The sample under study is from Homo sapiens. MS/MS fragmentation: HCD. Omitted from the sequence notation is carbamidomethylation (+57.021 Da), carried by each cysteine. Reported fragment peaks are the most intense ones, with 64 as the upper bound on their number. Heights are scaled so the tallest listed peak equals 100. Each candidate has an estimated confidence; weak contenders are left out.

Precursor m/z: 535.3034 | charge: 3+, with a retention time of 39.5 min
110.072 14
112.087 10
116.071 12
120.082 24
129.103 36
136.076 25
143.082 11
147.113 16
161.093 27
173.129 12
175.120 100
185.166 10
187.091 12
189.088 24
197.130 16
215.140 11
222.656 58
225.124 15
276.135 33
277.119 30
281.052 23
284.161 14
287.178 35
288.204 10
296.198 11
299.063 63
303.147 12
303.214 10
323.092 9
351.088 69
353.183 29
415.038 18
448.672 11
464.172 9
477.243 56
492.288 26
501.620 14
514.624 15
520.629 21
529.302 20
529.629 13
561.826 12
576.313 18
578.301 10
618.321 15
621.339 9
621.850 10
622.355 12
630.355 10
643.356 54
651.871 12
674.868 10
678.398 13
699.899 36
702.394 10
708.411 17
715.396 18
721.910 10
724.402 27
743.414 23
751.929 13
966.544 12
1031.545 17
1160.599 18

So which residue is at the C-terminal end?
Arginine, symbol R.

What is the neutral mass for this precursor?
Subtract 1.00728 from the m/z and multiply the result by 3: 1602.888 Da.

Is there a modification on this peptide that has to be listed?
No, there is none to report.

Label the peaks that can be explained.
175.12 (y1 +R) | 222.66 (y3^2 +LR) | 287.18 (y4^2 +E) | 702.39 (y5 +E) | 492.29 (y8^2 +PAL) | 651.87 (y10^2 +YR) | 708.41 (y11^2 +L) | 751.93 (y12^2 +S) | 501.62 (y12^3) | 189.09 (b2 +TS) | 621.34 (b5 +LYR) | 1160.60 (b10) | 715.40 (b12^2 +LR) | 966.54 (y8-NH3) | 561.83 (y9-NH3^2) | 643.36 (y10-NH3^2) | 699.90 (y11-NH3^2) | 743.41 (y12-NH3^2) | 284.16 (b3-H2O) | 161.09 (a2) | 529.30 (parent-H2O^3) | 529.63 (parent-NH3^3) | 112.09 (immonium R-NH3) | 136.08 (immonium Y)

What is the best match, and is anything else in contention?
TSLYRPALEELRR
Probability: 99%